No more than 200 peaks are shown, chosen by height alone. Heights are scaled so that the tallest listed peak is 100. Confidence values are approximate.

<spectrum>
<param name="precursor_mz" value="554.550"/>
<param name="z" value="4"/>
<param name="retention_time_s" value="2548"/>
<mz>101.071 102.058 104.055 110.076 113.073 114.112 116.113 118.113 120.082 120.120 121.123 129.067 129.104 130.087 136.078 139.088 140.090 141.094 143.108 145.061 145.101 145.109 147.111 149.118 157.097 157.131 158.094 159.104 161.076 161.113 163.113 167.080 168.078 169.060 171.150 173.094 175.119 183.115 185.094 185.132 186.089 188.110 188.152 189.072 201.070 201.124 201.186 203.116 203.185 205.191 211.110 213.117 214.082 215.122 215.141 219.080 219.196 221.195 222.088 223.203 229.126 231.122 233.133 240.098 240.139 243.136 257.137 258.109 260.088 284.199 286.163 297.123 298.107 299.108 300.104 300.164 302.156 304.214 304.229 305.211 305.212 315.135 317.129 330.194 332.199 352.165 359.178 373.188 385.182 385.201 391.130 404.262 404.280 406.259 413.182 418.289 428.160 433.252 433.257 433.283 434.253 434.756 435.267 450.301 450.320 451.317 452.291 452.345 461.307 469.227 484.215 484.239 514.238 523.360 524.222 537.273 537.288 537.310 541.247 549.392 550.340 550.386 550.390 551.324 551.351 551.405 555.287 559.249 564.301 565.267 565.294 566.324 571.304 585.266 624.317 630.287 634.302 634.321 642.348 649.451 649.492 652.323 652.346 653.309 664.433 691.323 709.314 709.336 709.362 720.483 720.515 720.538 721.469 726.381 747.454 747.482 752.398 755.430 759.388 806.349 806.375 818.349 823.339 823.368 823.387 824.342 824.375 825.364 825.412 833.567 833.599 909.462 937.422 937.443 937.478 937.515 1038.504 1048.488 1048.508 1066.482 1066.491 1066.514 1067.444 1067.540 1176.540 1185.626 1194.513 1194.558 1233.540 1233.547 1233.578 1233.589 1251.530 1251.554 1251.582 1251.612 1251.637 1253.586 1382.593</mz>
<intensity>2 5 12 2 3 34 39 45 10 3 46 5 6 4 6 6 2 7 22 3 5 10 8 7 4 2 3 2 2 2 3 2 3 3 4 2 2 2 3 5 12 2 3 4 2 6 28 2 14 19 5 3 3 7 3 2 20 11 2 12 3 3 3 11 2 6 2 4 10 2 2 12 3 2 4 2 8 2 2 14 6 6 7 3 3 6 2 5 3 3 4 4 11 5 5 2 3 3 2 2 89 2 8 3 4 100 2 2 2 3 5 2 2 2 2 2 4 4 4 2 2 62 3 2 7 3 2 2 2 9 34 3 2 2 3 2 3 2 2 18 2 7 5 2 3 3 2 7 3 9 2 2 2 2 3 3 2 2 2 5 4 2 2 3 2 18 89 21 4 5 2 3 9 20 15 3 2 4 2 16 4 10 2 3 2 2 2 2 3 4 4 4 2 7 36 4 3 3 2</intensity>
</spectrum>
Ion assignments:
451.317: y1
824.375: b5
434.253: b1
550.386: y2
121.123: tag reporter
118.113: tag reporter
116.113: tag reporter
1251.582: b9
114.112: tag reporter
565.294: b2
937.443: b6
649.451: y3
305.211: intact tag
104.055: immonium M
240.098: internal EQ-H2O
260.088: internal SGD
1066.514: b7
720.483: y4
652.323: b3
317.129: internal QGM
406.259: a1
373.188: internal GMLA
833.567: y5
391.130: internal MSGD
1048.488: b7-H2O
258.109: internal EQ
806.375: b5-H2O
537.310: a2
1233.578: b9-H2O
709.362: b4
909.462: a6
120.120: tag reporter
145.061: internal SG
691.323: b4-H2O
1382.593: b10
219.080: internal MS
201.070: internal MS-H2O
101.071: immonium Q
634.321: b3-H2O
1038.504: a7
1194.558: b8
1176.540: b8-H2O
Proposed sequence: [+304.2054]-EMSGDLEQGMLAVVK[+304.2054]
Estimated probability: 99%
Mods: an iTRAQ 8-plex tag on the N-terminus and an iTRAQ 8-plex tag on K15 | Calculated monoisotopic mass: 2214.1849 Da | Intensity explained: 52% | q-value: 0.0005 | Source protein: Annexin (ANXA11, A0ABI7Z3U0) | Residues: 437-451 | Neutral mass: 2214.171 Da | Residues the ladder does not order: none

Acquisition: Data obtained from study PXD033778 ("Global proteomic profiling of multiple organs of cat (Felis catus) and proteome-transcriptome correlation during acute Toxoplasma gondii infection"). Sample source (organism): Felis catus. Experimental condition: time: 7 days post-infection. The digesting enzyme was trypsin. Instrument = TripleTOF 5600.